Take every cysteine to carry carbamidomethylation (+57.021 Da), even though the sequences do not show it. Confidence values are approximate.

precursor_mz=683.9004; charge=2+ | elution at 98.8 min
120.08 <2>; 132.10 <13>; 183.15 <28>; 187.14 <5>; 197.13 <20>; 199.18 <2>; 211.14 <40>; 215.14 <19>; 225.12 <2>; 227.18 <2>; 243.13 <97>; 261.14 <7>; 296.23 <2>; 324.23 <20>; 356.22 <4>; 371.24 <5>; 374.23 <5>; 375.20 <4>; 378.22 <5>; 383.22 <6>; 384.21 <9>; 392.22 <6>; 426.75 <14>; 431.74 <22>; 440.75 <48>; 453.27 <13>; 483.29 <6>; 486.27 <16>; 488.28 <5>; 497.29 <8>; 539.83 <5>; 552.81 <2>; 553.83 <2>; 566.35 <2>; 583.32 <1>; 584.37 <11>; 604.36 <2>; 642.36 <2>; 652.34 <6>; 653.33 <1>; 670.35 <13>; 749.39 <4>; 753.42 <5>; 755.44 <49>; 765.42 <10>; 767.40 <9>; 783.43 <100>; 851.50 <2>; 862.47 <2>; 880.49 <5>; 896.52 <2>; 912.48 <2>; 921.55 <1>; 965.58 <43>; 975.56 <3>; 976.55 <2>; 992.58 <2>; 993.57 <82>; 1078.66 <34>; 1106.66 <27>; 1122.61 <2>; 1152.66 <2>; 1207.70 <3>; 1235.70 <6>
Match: TLRDPSLPLLEL [very high]
PTMs: none; Precursor error: -0.4 ppm; Explained intensity: 91%; Bond coverage: 10 of 11; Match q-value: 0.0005; Neutral mass: 1365.786 Da; Stretches of unproven order: T1-L2
Peak assignments: 132.10 y1, 261.14 y2, 374.23 y3, 584.37 y5, 1152.66 y10, 215.14 b2, 371.24 b3, 486.27 b4, 583.32 b5, 670.35 b6, 783.43 b7, 392.22 b7^2+, 880.49 b8, 440.75 b8^2+, 993.57 b9, 497.29 b9^2+, 1106.66 b10, 553.83 b10^2+, 1235.70 b11, 243.13 y2-H2O, 356.22 y3-H2O, 566.35 y5-H2O, 197.13 b2-H2O, 652.34 b6-H2O, 765.42 b7-H2O, 383.22 b7-H2O^2+, 862.47 b8-H2O, 431.74 b8-H2O^2+, 975.56 b9-H2O, 976.55 b9-NH3, 488.28 b9-H2O^2+, 187.14 a2, 642.36 a6, 755.44 a7, 965.58 a9, 1078.66 a10, 1207.70 a11, 183.15 LP-CO internal, 199.18 LL-CO internal, 211.14 LP internal, 227.18 LL internal, 324.23 LPL internal, 453.27 PLLE internal

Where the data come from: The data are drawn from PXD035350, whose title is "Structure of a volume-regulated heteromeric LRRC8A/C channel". The study covers Homo sapiens and Mus musculus. The peptides come from proteins digested with trypsin. Spectra from Orbitrap Exploris 480.